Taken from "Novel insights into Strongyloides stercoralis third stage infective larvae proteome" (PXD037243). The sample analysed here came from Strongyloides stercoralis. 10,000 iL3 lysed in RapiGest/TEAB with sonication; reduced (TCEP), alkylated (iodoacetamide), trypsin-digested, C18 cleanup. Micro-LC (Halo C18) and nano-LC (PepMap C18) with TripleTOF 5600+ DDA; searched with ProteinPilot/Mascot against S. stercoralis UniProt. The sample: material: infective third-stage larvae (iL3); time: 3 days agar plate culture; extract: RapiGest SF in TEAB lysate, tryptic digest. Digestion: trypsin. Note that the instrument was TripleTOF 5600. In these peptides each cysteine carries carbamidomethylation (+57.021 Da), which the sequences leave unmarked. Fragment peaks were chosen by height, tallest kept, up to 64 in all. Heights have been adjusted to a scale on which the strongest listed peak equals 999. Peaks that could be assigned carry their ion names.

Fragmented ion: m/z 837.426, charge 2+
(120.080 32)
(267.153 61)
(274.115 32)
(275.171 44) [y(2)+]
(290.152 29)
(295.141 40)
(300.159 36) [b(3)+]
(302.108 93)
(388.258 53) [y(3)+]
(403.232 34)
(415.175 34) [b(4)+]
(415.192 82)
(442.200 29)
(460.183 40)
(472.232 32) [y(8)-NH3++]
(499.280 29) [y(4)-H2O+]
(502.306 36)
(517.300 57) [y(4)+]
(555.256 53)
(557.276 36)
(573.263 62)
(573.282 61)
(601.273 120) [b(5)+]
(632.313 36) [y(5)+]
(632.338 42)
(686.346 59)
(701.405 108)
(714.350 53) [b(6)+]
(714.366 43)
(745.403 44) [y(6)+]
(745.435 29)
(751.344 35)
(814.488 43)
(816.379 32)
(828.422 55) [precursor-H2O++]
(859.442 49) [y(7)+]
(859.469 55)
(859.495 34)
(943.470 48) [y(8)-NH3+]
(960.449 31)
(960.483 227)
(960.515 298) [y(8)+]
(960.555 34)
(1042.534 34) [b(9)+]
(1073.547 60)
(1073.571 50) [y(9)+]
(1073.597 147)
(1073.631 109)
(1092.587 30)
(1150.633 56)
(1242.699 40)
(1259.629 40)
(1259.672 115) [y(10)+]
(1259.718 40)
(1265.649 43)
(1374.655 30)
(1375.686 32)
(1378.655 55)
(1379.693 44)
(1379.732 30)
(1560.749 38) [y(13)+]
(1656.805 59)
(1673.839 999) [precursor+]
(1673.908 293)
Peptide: IGEDWITNLDELQK, probability 99%
Modified residues: none
Formula: C74H116N18O26
Calculated mass: 1672.8308 Da
Share of listed intensity explained: 46%
Bond coverage: 11 of 13
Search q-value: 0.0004
Observed mass: 1672.837 Da
Order not fixed by the main ion series: G2-E3, Q13-K14